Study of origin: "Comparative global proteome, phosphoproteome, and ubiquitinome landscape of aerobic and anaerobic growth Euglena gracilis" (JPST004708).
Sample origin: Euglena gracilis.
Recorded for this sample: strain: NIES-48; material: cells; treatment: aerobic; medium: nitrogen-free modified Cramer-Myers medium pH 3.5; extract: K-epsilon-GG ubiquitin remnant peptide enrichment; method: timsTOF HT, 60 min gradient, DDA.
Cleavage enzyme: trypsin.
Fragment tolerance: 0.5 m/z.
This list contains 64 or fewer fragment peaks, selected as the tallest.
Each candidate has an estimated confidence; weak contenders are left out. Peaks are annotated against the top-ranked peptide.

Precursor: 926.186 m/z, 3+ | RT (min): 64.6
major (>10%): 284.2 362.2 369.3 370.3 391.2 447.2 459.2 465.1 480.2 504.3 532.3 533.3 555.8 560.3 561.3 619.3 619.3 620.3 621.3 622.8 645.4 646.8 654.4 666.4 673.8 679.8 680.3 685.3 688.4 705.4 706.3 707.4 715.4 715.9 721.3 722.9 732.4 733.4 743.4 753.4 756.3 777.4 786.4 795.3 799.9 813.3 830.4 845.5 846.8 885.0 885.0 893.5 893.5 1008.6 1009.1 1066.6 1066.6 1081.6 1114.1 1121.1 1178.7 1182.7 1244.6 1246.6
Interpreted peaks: y4 at 532.3; y5 +S at 619.3; y6 +I at 732.4; y7 +I at 845.5; y8 +Y at 1008.6; y10 +LG at 1178.7; b3 +IIG at 284.2; b8 at 893.5; b10 +MG at 1081.6; b11 +Y at 1244.6; b12²⁺ +I at 679.8; b14²⁺ +AG at 743.4; b15²⁺ +I at 799.9; b17²⁺ +LG at 885.0; b21-H2O²⁺ at 1114.1; a4 at 369.3; a6 at 645.4; y6-NH3 or b13²⁺ at 715.4
Peptide call: IIGILYGYMGYIAGILGYIISMLIR (99%)
Mods: none | Elemental formula: C134H214N28O31S2 | Calculated mass: 2775.5471 Da | Explained intensity: 36% | Bond coverage: 12 of 24